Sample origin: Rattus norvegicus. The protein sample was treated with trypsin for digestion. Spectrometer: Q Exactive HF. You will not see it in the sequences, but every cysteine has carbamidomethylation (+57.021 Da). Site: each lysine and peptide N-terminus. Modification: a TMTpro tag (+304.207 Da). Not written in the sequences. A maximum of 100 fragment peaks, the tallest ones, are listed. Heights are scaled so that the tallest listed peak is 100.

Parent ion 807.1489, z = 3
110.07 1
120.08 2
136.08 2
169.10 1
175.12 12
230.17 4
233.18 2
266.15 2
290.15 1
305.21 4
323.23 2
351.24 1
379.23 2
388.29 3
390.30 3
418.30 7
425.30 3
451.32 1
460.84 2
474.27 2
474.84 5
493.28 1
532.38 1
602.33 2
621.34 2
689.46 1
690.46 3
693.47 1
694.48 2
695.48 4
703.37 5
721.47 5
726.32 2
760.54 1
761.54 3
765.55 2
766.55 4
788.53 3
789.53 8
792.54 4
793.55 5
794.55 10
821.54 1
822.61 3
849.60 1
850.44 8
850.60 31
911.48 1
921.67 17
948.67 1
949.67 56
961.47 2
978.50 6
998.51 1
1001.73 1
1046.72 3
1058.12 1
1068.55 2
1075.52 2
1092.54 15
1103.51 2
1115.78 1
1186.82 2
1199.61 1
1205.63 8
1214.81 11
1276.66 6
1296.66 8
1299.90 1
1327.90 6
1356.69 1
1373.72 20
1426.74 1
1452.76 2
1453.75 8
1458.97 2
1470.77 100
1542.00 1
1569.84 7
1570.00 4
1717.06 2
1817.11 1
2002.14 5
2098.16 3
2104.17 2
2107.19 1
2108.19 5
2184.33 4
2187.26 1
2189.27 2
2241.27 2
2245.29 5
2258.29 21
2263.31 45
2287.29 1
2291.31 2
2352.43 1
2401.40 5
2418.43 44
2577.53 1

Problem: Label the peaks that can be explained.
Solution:
120.08 → F immonium
169.10 → PA internal
175.12 → y1
266.15 → PPA internal
290.15 → y2
305.21 → cleaved tag
379.23 → PPAI internal
390.30 → a1
418.30 → b1
474.27 → y4
493.28 → PPAIN internal
532.38 → KV internal
602.33 → y5
621.34 → PPAINQ internal
703.37 → y6
721.47 → b8(2+)
822.61 → a2
850.44 → y7
850.60 → b2
921.67 → a3
949.67 → b3
961.47 → y8-17
978.50 → y8
1046.72 → b4
1075.52 → y9-17
1092.54 → y9
1186.82 → a6
1205.63 → y10
1214.81 → b6
1276.66 → y11
1299.90 → a7
1327.90 → b7
1356.69 → y12-17
1373.72 → y12
1452.76 → y13-18
1453.75 → y13-17
1470.77 → y13
1542.00 → a9
1569.84 → y14
1570.00 → b9
1717.06 → b10
2002.14 → y15

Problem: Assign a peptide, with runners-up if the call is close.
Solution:
1. LKVPPAINQFTQALDR (0.99)

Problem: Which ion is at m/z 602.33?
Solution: The peak at m/z 602.33 comes from y5, that is, the last 5 residues (QALDR), charge 1+.

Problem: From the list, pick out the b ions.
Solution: b1, b2, b3, b4, b6, b7, b8, b9 and b10.

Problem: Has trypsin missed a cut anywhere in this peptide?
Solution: Yes: after K2 (1 in all).

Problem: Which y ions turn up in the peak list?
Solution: y1, y2, y4, y5, y6, y7, y8, y9, y10, y11, y12, y13, y14 and y15.